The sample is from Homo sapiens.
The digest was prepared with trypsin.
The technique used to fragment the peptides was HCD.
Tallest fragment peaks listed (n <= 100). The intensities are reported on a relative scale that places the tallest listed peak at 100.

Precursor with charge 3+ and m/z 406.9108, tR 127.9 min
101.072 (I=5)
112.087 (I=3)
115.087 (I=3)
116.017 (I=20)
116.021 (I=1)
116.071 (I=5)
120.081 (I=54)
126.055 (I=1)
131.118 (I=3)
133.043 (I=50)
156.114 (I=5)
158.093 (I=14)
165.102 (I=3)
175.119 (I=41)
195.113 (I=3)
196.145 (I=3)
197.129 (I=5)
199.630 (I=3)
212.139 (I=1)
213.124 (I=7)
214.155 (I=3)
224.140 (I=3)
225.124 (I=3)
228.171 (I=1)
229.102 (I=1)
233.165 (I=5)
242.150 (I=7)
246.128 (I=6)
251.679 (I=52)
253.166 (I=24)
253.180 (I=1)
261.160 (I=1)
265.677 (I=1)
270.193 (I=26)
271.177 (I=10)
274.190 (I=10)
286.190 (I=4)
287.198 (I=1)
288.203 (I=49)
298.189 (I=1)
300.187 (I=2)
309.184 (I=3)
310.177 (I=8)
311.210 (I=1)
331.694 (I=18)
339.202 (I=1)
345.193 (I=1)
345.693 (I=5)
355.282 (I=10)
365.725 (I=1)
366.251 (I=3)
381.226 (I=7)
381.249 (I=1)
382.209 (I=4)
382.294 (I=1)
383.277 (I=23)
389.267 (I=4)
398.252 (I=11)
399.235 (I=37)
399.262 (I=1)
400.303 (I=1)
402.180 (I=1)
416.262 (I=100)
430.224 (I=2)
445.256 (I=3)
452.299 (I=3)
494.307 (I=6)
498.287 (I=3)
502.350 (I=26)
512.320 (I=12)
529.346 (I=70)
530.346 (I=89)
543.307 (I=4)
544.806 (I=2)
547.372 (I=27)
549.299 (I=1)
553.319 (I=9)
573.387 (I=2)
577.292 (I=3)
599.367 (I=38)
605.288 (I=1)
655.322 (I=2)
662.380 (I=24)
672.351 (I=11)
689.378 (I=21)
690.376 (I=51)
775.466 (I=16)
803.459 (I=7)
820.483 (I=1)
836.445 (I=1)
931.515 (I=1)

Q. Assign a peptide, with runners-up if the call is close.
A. {"LRLFC(cam)LQLR": 0.99}

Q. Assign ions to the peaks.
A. y3 = 416.262, b4 = 530.346, y4 = 529.346, imm. F = 120.081, b5 = 690.376, imm. C(cam) = 133.043, y2 = 288.203, y1 = 175.119, y3-NH3 = 399.235, a4 = 502.350, b2 = 270.193, a5 = 662.380, b2-NH3 = 253.166, b3 = 383.277, y5 = 689.378, a6 = 775.466, y1-NH3 = 158.093, y4-NH3 = 512.320, y5-NH3 = 672.351, y3-H2O = 398.252, a3 = 355.282, y2-NH3 = 271.177, y8^2 = 553.319, internal-LQ = 242.150, b6 = 803.459, imm. Q = 101.072, b5^2 = 345.693, internal-LF-CO = 233.165, internal-RLFC(cam) = 577.292, b3-NH3 = 366.251, internal-LQ-CO = 214.155, imm. R-NH3 = 112.087, y8-NH3^2 = 544.806, b4^2 = 265.677, internal-C(cam)LQ = 402.180, internal-LF = 261.160, y5^2 = 345.193, y6 = 836.445, b7 = 931.515

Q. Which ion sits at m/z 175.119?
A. At m/z 175.119 the ion is y1, which denotes the last residue (R), charge 1+.

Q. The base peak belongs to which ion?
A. m/z: 416.262 | Ion: y3 | Description: the last 3 residues (QLR), charge 1+

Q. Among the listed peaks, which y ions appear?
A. y1, y2, y3, y4, y5, y6 and y8.